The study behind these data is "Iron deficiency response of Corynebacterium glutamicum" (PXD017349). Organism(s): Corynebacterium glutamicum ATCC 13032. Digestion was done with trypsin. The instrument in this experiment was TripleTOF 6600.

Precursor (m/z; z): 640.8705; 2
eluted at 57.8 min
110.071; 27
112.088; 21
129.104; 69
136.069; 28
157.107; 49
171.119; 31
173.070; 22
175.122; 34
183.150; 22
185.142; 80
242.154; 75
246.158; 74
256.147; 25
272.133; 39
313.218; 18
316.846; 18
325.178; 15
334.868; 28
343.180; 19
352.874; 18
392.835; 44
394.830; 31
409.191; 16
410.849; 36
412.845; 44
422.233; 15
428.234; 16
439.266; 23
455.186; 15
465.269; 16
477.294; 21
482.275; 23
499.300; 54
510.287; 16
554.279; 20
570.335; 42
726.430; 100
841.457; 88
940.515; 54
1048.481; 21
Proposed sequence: ALGVVDGVAPLNR
Reliability: 0.99
Molecular formula: C56H97N17O17
Precursor mass error: +1.3 ppm
Share of listed intensity explained: 38%
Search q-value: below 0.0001
Protein: Dihydroorotate dehydrogenase (quinone) (pyrD, Q8NQC0)
Residues whose order the peaks leave open: A1-G3, G7-V8, P10-N12
Identified fragments: 112.088: imm. R-NH3 | 175.122: y1 | 242.154: b3 | 272.133: y2-NH3 | 482.275: y4-NH3 | 499.300: y4 | 570.335: y5 | 726.430: y7 | 841.457: y8 | 940.515: y9